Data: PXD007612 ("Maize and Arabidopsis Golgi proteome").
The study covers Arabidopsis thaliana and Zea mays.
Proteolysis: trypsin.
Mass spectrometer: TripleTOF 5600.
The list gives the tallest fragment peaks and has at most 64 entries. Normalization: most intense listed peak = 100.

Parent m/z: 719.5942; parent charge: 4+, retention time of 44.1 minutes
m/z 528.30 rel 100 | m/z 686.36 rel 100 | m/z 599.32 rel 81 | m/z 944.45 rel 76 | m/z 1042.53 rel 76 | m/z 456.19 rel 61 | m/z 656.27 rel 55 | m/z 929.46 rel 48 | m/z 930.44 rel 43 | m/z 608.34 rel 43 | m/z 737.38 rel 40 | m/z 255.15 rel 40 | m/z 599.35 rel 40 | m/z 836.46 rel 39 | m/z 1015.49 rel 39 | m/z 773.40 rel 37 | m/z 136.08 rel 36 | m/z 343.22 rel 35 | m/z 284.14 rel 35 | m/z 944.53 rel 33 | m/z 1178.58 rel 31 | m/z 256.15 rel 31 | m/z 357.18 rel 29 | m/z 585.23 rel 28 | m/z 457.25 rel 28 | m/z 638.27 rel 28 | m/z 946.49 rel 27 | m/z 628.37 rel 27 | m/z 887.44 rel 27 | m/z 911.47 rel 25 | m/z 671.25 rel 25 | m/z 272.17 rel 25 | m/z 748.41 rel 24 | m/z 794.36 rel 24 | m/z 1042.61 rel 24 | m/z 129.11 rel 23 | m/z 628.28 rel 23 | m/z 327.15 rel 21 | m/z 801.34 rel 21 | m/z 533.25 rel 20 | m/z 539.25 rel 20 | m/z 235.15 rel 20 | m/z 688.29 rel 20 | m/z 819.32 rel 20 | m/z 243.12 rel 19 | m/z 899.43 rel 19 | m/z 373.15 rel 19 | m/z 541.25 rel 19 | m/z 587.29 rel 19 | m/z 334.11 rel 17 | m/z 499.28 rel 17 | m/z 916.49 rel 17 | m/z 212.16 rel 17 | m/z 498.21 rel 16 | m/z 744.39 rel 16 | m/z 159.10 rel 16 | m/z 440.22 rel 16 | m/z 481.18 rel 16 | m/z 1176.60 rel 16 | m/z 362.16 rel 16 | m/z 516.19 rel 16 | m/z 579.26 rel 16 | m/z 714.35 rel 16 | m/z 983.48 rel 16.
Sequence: GDNQSWKILPWGDEAYAGGGSSAANAPR (confidence 0.99)
Formula: C125H183N37O42; Monoisotopic mass: 2874.3321 Da; Precursor error: +5.4 ppm; Bonds covered: 14 of 27; Precursor neutral mass: 2874.348 Da; Order not fixed by the main ion series: G1-W6, K7-I8, P10-A15, P27-R28
Fragment annotation: 129.11 -> immonium R; 255.15 -> y2-NH3; 256.15 -> PW-CO internal; 272.17 -> y2; 284.14 -> PW internal; 343.22 -> y3; 440.22 -> y4-NH3; 456.19 -> PWGD internal; 457.25 -> y4; 528.30 -> y5; 585.23 -> PWGDE internal; 599.32 -> y6; 656.27 -> PWGDEA internal; 671.25 -> b6-NH3; 686.36 -> y7; 688.29 -> b6; 773.40 -> y8; 887.44 -> y10; 911.47 -> b8-H2O; 929.46 -> b8; 944.45 -> y11; 1015.49 -> y12; 1042.53 -> b9; 1178.58 -> y13